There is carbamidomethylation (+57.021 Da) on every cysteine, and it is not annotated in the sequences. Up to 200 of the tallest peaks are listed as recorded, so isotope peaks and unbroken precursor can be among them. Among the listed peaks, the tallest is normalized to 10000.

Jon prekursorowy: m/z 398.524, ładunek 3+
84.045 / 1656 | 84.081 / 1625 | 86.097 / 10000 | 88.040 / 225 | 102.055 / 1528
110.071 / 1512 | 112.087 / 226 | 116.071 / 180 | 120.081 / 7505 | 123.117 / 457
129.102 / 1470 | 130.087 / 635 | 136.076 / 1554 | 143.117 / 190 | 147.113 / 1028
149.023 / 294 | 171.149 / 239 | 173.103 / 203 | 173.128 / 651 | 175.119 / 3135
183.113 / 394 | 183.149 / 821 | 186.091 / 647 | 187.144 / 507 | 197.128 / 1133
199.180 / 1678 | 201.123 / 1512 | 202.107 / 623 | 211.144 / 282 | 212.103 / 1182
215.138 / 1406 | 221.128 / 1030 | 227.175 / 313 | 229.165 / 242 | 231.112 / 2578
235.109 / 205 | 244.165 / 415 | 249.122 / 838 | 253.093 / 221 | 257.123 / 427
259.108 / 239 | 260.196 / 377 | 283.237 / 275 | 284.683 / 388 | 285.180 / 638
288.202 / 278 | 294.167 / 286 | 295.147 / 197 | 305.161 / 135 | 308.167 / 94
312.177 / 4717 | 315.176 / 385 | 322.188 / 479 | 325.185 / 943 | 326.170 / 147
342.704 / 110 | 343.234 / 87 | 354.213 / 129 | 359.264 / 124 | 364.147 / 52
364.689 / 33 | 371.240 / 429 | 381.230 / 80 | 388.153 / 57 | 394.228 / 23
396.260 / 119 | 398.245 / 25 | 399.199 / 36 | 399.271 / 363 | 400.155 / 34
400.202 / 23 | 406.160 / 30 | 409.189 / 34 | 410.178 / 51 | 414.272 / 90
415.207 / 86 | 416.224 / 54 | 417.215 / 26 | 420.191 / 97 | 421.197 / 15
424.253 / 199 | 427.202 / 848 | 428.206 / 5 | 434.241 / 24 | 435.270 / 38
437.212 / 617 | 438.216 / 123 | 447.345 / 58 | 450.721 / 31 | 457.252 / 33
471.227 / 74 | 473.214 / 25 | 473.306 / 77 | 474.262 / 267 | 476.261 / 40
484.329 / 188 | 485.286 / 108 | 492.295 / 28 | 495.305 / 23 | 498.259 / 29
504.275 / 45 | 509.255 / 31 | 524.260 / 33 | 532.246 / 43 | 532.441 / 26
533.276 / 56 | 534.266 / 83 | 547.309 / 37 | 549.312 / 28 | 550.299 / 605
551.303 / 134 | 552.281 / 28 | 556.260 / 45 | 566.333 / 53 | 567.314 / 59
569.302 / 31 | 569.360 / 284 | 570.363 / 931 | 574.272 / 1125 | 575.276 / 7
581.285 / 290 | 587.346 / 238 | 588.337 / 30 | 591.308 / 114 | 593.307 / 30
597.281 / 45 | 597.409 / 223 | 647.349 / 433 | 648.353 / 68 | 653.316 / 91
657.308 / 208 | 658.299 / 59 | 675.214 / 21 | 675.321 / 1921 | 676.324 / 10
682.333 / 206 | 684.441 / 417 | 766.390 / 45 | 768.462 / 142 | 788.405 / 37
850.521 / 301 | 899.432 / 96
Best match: EFEITFDHR
Probability: 99%
Modifications: none
Formula: C54H76N14O17
Monoisotopic mass: 1192.5513 Da
Explained intensity: 54%
Bond coverage: 6 of 8
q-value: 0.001
From protein: Twinfilin (A0A5K4F4J4)
Protein positions: 285-293
Organism: Schistosoma mansoni
Measured neutral mass: 1192.550 Da
Interpreted peaks: [(86.10, "immonium L/I"), (120.08, "immonium F"), (312.18, "y_2"), (175.12, "y_1"), (675.32, "y_5"), (84.05, "immonium E-H2O"), (102.06, "a_1"), (110.07, "immonium H"), (215.14, "internal IT"), (197.13, "internal IT-H2O"), (574.27, "y_4"), (427.20, "y_3"), (249.12, "a_2"), (187.14, "internal IT-CO"), (294.17, "y_2-H2O"), (259.11, "b_2-H2O"), (112.09, "immonium R-NH3"), (88.04, "immonium D"), (253.09, "internal DH"), (657.31, "y_5-H2O"), (295.15, "y_2-NH3"), (899.43, "y_7-H2O"), (658.30, "y_5-NH3"), (388.15, "b_3-H2O"), (364.15, "internal TFD"), (410.18, "y_3-NH3"), (556.26, "y_4-H2O"), (597.28, "parent 2+"), (788.41, "y_6"), (409.19, "y_3-H2O"), (406.16, "b_3"), (676.32, "y_5 isotope"), (575.28, "y_4 isotope"), (428.21, "y_3 isotope")]

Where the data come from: Sample from Schistosoma mansoni. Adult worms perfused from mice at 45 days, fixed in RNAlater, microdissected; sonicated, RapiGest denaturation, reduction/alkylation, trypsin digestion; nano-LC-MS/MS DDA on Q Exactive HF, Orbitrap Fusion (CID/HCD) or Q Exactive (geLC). The sample: material: male head; time: adult, 45 days after mouse infection; sex: male. Peptides were produced with trypsin as the protease.